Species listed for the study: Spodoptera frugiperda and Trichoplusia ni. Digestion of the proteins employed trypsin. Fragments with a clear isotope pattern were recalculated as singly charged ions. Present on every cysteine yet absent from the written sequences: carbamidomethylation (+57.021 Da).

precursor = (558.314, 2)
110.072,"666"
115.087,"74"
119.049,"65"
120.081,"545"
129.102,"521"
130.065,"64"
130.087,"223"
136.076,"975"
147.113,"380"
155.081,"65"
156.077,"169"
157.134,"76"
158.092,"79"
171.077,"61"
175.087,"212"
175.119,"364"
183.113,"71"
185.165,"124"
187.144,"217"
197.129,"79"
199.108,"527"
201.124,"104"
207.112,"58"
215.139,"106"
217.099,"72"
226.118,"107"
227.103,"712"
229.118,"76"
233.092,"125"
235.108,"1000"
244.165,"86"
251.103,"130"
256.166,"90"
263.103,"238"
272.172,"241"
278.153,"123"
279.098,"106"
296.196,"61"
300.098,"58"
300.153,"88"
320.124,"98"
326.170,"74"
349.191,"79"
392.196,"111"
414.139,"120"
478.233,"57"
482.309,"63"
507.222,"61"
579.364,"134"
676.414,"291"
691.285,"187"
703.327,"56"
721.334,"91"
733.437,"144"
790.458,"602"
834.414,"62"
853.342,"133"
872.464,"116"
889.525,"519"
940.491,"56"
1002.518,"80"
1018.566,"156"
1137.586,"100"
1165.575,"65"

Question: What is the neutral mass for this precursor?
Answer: 1114.613 Da, from (m/z − 1.00728) × 2.

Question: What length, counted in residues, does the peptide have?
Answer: 11 residues long.

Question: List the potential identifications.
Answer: PEVGGPPPLPR, 0.99

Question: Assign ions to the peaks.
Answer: 175.119 [y1]; 272.172 [y2]; 482.309 [y4]; 579.364 [y5]; 676.414 [y6]; 733.437 [y7]; 790.458 [y8]; 889.525 [y9]; 1018.566 [y10]; 227.103 [b2]; 326.170 [b3]; 158.092 [y1-NH3]; 199.108 [a2]

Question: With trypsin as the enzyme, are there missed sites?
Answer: The peptide contains none.

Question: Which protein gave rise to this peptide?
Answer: Host cell factor 1 (LOC118270951, A0A2H1WX93, Spodoptera frugiperda), residues 235 to 245; the same sequence is also encoded elsewhere (other genes: 1).

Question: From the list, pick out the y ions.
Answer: y1, y2, y4, y5, y6, y7, y8, y9 and y10.